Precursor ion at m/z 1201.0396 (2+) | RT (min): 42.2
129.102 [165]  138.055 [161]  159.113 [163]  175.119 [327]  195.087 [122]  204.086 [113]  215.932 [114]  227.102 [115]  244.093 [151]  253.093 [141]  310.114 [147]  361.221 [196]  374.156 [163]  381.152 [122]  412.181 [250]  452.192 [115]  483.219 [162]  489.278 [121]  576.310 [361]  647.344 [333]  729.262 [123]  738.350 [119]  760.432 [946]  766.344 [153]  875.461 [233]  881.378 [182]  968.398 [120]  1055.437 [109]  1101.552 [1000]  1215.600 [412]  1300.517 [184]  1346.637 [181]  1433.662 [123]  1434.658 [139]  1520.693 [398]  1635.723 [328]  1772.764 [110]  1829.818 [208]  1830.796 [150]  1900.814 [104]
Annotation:
175.119	y1
361.221	y3
489.278	y4
576.310	y5
647.344	y6
760.432	y7
875.461	y8
1101.552	y10
1215.600	y11
1346.637	y12
1433.662	y13
1520.693	y14
1635.723	y15
1772.764	y16
1829.818	y17
1900.814	y18
766.344	b9
881.378	b10
968.398	b11
1055.437	b12
1300.517	b14
412.181	b5-H2O
483.219	b6-H2O
159.113	a2
738.350	a9
195.087	int. GH
227.102	int. PE
244.093	int. DGA
253.093	int. HD
310.114	int. GHD
381.152	int. AGHD
1434.658	y13 M+1
Peptide matches:
1. SVDGAAAGHDSSMNPEDLASQSVR, confident
Modified residues: none
Molecular formula: C95H153N31O40S
Calculated mass: 2400.0612 Da
Precursor mass error: +1.4 ppm
Intensity explained: 88%
Backbone bonds with an ion: 16 of 23
Precursor neutral mass: 2400.065 Da

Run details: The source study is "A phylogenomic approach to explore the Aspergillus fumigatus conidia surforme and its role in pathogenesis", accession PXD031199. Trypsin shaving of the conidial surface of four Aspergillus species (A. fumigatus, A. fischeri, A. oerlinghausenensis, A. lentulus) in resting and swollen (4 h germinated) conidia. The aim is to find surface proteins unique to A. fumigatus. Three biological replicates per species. Sample conditions: material: conidial surface peptides (trypsin shaving); medium: potato dextrose agar. Protease used: trypsin. Instrument for these spectra: Q Exactive HF.